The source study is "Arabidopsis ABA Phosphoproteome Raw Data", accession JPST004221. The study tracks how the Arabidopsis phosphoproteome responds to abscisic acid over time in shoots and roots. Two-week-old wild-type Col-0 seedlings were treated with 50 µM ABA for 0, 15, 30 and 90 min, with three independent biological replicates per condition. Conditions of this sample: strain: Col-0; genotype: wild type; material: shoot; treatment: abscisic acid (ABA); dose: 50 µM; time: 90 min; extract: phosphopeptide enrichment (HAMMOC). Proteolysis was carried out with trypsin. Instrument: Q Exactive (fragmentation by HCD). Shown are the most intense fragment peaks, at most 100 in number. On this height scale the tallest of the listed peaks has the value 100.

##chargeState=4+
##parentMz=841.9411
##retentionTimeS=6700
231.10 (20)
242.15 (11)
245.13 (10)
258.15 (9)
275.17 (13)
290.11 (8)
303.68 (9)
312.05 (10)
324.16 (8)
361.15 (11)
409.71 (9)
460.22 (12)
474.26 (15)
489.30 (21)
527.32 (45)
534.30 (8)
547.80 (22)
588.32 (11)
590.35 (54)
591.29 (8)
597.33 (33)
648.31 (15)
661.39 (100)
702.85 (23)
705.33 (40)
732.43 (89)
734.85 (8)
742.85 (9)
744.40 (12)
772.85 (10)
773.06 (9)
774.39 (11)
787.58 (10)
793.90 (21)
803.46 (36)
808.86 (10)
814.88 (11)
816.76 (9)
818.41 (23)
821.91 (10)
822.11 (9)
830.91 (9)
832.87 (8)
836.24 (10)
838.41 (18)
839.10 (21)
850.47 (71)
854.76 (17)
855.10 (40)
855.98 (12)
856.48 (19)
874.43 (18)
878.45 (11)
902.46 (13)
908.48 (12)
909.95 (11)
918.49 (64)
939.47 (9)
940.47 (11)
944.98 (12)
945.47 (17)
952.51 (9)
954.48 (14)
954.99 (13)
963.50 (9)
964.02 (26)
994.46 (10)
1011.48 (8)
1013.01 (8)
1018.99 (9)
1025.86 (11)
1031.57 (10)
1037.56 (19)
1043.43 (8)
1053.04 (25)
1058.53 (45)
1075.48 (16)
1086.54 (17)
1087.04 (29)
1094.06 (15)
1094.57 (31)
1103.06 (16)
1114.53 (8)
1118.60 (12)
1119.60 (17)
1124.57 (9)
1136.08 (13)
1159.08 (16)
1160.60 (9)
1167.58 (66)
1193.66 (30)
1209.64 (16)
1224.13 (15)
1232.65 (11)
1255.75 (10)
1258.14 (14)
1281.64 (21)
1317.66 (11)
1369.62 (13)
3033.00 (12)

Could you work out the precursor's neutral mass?
That works out to 3363.735 Da: (m/z − 1.00728) × 4.

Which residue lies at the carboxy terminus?
Lysine, written K.

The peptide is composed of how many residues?
30 residues long.

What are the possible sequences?
KPTVTPPEPFVFFS[Phospho]PRPVTELDAAATTLQK (0.98)

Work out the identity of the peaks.
275.17,y2
489.30,y4
590.35,y5
661.39,y6
732.43,y7
803.46,y8
918.49,y9
1031.57,y10
855.98,y16++
939.47,y17++
1013.01,y18++
1086.54,y19++
1136.08,y20++
1258.14,y22++
839.10,y22+++
527.32,b5
850.47,b8
474.26,b9++
547.80,b10++
1193.66,b11
597.33,b11++
744.40,b13++
954.48,b16++
1103.06,b19++
1167.58,b20++
1224.13,b21++
1281.64,b22++
854.76,b22+++
878.45,b23+++
258.15,y2-NH3
964.02,y18-H3PO4++
1037.56,y19-H3PO4++
303.68,b6-H2O++
588.32,b11-H2O++
945.47,b16-H2O++
1094.06,b19-H2O++
1118.60,b20-H3PO4++
1159.08,b20-NH3++
1232.65,b22-H3PO4++
231.10,int(TE)
242.15,int(LQ)
245.13,int(PF)
324.16,int(PPE)
855.10,b22+++ iso1
856.48,y16++ iso1
1087.04,y19++ iso1
1094.57,b19-H2O++ iso1

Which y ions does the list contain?
y2, y4, y5, y6, y7, y8, y9, y10, y16, y17, y18, y19, y20 and y22.

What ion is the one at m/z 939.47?
The peak at m/z 939.47 comes from y17++, that is, the last 17 residues (SPRPVTELDAAATTLQK), charge 2+.